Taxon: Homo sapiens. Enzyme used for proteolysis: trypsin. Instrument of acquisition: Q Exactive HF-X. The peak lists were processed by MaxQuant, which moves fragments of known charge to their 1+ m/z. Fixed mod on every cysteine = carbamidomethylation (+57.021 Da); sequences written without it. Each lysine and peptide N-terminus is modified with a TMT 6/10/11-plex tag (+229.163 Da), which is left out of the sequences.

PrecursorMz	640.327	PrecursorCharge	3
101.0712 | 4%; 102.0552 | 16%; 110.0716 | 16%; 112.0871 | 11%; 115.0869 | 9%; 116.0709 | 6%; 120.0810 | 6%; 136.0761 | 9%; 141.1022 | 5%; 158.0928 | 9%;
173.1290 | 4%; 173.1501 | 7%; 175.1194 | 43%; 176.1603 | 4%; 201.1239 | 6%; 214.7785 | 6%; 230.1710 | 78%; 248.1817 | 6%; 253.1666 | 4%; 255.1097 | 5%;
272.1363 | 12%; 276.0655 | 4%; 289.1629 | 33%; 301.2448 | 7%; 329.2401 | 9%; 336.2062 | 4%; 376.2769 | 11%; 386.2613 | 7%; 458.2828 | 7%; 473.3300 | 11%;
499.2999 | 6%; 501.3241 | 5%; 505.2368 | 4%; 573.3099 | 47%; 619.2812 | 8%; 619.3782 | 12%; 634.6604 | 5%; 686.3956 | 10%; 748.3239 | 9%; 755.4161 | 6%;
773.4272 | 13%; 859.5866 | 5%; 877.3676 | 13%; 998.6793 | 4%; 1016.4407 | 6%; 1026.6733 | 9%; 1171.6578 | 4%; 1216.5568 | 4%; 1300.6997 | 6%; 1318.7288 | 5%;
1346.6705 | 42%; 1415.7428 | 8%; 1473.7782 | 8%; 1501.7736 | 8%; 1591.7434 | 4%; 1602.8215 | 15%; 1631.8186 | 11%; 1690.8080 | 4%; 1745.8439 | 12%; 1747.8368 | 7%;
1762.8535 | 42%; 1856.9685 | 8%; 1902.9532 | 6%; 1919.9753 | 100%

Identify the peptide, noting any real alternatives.
VEDLSLREENSENR 0.99

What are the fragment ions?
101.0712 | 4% unknown; 102.0552 | 16% immonium E; 110.0716 | 16% unknown; 112.0871 | 11% immonium R-NH3; 115.0869 | 9% unknown; 116.0709 | 6% unknown; 120.0810 | 6% unknown; 136.0761 | 9% unknown; 141.1022 | 5% unknown; 158.0928 | 9% y1-NH3;
173.1290 | 4% unknown; 173.1501 | 7% unknown; 175.1194 | 43% y1; 176.1603 | 4% unknown; 201.1239 | 6% unknown; 214.7785 | 6% unknown; 230.1710 | 78% cleaved tag; 248.1817 | 6% unknown; 253.1666 | 4% unknown; 255.1097 | 5% unknown;
272.1363 | 12% y2-NH3; 276.0655 | 4% unknown; 289.1629 | 33% y2; 301.2448 | 7% a1; 329.2401 | 9% b1; 336.2062 | 4% unknown; 376.2769 | 11% unknown; 386.2613 | 7% unknown; 458.2828 | 7% b2; 473.3300 | 11% unknown;
499.2999 | 6% unknown; 501.3241 | 5% unknown; 505.2368 | 4% y4; 573.3099 | 47% b3; 619.2812 | 8% y5; 619.3782 | 12% unknown; 634.6604 | 5% unknown; 686.3956 | 10% b4; 748.3239 | 9% y6; 755.4161 | 6% b5-H2O;
773.4272 | 13% b5; 859.5866 | 5% unknown; 877.3676 | 13% y7; 998.6793 | 4% unknown; 1016.4407 | 6% y8-NH3; 1026.6733 | 9% unknown; 1171.6578 | 4% b8; 1216.5568 | 4% y10-NH3; 1300.6997 | 6% b9; 1318.7288 | 5% unknown;
1346.6705 | 42% y11; 1415.7428 | 8% unknown; 1473.7782 | 8% a11; 1501.7736 | 8% b11; 1591.7434 | 4% unknown; 1602.8215 | 15% unknown; 1631.8186 | 11% unknown; 1690.8080 | 4% unknown; 1745.8439 | 12% unknown; 1747.8368 | 7% unknown;
1762.8535 | 42% unknown; 1856.9685 | 8% unknown; 1902.9532 | 6% unknown; 1919.9753 | 100% unknown